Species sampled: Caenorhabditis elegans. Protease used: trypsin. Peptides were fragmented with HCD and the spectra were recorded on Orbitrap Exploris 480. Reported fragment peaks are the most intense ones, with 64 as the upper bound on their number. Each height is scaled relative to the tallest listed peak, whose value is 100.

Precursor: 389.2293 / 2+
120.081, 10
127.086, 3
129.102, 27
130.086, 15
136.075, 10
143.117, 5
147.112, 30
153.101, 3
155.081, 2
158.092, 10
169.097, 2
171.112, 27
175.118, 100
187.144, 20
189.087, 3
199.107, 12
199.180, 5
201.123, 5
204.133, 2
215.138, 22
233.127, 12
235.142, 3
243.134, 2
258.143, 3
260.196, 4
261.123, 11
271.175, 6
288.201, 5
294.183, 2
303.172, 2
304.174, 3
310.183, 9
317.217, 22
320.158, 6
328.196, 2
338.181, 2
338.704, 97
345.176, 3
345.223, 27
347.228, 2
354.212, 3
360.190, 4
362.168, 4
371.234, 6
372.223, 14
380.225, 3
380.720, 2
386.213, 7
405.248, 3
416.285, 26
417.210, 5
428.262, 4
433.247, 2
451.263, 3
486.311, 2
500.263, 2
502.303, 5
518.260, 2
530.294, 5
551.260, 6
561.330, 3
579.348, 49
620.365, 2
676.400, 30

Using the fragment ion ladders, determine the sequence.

Neutral precursor mass: 776.444 Da, from m/z 389.2293 at charge 2+.

y series from the C-terminal end, starting value H2O + H+ (19.018):
y1 147.112: +128.094 = K
y2 260.196: +113.084 = L/I
y3 317.217: +57.021 = G
y4 416.285: +99.068 = V
y5 579.348: +163.063 = Y
y6 676.400: +97.052 = P
From the last y ion to the intact peptide (MH+): 101.05 = T

b ions read from the N-terminal end; the starting point is a proton (1.007):
b2 199.107: +198.100 = a mass that would fit P + T
b3 362.168: +163.061 = Y
b? 518.260: +156.092 = a mass that would fit R, or G + V
From the final b ion to the whole peptide (MH+ minus water): 241.18 = a mass that would fit K + L/I

The matched peptide is TPYVGLK, calculated mass 776.443 Da. The masses do not tell L from I, so that choice is not read from the ladders.

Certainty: 0.99
Ions assigned:
129.102: y1-18
130.086: y1-17
136.075: Imm-Y
147.112: y1
171.112: a2
199.107: b2
233.127: internal PY-28
260.196: y2
261.123: internal PY
317.217: y3
320.158: internal YVG
338.704: y6^2
360.190: internal PYV
362.168: b3
380.225: parent-18^2
416.285: y4
417.210: internal PYVG
518.260: b5
530.294: internal PYVGL
579.348: y5
676.400: y6